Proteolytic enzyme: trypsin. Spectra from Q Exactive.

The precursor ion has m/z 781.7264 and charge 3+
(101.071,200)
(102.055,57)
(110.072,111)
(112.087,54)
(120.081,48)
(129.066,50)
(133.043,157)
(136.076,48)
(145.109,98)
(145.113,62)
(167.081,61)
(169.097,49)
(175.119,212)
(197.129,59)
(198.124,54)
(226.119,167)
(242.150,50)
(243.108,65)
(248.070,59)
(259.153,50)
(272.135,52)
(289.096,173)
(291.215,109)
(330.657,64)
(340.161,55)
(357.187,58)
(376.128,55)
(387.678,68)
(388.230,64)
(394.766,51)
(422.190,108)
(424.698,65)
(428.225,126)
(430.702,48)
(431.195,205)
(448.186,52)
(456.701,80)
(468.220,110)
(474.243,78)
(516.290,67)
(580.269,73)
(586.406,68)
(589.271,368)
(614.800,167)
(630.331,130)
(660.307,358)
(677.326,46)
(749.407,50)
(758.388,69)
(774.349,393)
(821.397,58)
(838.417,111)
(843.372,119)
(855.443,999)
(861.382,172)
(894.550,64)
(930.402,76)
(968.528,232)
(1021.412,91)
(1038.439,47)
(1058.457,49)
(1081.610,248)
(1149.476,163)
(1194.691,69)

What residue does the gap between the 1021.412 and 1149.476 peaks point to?
gap=128.064; residue=glutamine (Q); residue mass=128.059

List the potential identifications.
[+144.1021]-NTNDANSC[+57.0215]QIIIPQNQVNR
Probability correct: 0.99

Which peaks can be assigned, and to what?
- imm Q, 101.071
- imm R-NH3, 112.087
- imm C(cam), 133.043
- whole tag, 145.109
- y1+, 175.119
- PQ-CO internal, 198.124
- PQ internal, 226.119
- QI internal, 242.150
- QN internal, 243.108
- SC[+57.0215] internal, 248.070
- b1+, 259.153
- y2-NH3+, 272.135
- C[+57.0215]Q internal, 289.096
- PQN internal, 340.161
- SC[+57.0215]Q internal, 376.128
- y3+, 388.230
- y7++, 428.225
- PQNQ internal, 468.220
- b3+, 474.243
- y4+, 516.290
- b4+, 589.271
- y5+, 630.331
- b5+, 660.307
- y6+, 758.388
- b6+, 774.349
- y7-NH3+, 838.417
- b7-H2O+, 843.372
- y7+, 855.443
- b7+, 861.382
- y8+, 968.528
- b8+, 1021.412
- y9+, 1081.610
- b9+, 1149.476
- y10+, 1194.691

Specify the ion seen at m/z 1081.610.
m/z 1081.610 is identified as y9+, representing the last 9 residues (IIPQNQVNR), charge 1+.

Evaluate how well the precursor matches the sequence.
The expected m/z is 781.7246, making the error +2.3 ppm.

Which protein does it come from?
Rab GDP dissociation inhibitor alpha (Gdi1, P50396), residues 310 to 328; the same sequence is also encoded elsewhere (other genes: 1).

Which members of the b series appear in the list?
b1, b3, b4, b5, b6, b7, b8 and b9.